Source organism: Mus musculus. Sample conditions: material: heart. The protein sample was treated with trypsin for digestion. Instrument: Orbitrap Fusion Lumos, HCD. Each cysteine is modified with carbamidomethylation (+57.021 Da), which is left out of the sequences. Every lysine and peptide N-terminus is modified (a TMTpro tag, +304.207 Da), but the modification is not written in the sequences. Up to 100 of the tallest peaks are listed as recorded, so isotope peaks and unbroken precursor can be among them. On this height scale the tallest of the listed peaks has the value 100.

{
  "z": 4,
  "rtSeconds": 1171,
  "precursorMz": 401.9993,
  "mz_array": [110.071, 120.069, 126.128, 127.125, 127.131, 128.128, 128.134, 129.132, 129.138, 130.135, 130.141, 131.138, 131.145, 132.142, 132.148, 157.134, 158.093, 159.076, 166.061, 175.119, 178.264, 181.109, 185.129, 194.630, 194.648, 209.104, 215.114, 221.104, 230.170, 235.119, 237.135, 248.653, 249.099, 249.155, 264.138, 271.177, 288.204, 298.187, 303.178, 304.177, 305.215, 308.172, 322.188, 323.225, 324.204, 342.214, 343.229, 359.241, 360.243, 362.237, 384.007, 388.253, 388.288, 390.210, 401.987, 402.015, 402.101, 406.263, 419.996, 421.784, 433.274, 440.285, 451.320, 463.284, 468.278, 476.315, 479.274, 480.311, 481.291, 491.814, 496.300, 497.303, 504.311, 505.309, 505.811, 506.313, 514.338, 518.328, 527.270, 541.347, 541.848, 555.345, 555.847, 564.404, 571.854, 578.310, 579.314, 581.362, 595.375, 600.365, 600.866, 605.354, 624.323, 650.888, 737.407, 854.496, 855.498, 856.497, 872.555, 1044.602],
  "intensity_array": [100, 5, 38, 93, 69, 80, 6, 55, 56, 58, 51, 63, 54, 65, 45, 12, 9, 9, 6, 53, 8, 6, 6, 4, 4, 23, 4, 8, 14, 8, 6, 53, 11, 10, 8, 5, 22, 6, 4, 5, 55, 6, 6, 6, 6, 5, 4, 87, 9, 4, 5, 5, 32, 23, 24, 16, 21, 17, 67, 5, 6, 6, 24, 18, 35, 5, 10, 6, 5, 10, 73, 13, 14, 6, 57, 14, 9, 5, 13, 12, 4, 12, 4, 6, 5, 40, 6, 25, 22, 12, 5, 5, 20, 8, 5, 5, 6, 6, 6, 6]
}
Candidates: {"TGN[Deamidated]KVHAIR": "99%"}
Modified residues: deamidation on N3
Chemical formula: C58[13C]14H123N17[15N]4O19
Calculated mass: 1603.9655 Da
Error: +1.6 ppm
Matched intensity: 72%
Cleavages seen: 8 of 8
Protein match: 2,4-dienoyl-CoA reductase [(3E)-enoyl-CoA-producing], mitochondrial (Decr1, Q9CQ62)
Position in protein: 107-115
Species: Mus musculus
Ions assigned: 110.07 immonium H, 126.13 reporter, 127.13 reporter, 127.13 reporter, 128.13 reporter, 128.13 reporter, 129.13 reporter, 129.14 reporter, 130.14 reporter, 130.14 reporter, 131.14 reporter, 131.15 reporter, 132.14 reporter, 132.15 reporter, 157.13 int. AI-CO, 158.09 y1-NH3, 175.12 y1, 181.11 int. HA-CO, 185.13 int. AI, 209.10 int. HA, 237.14 int. VH, 248.65 y4²⁺, 249.16 y4²⁺ 13C, 271.18 y2-NH3, 288.20 y2, 298.19 y5²⁺, 305.22 whole tag, 308.17 int. VHA, 322.19 int. HAI, 342.21 y3-NH3, 343.23 y6³⁺, 359.24 y3, 360.24 y3 13C, 406.26 b1, 463.28 b2, 479.27 y4-NH3, 496.30 y4, 497.30 y4 13C, 505.81 b4²⁺, 506.31 b4²⁺ 13C, 514.34 y6²⁺, 555.35 b5²⁺, 555.85 b5²⁺ 13C, 571.85 y7²⁺, 578.31 b3, 579.31 b3 13C, 600.37 y8²⁺, 600.87 y8²⁺ 13C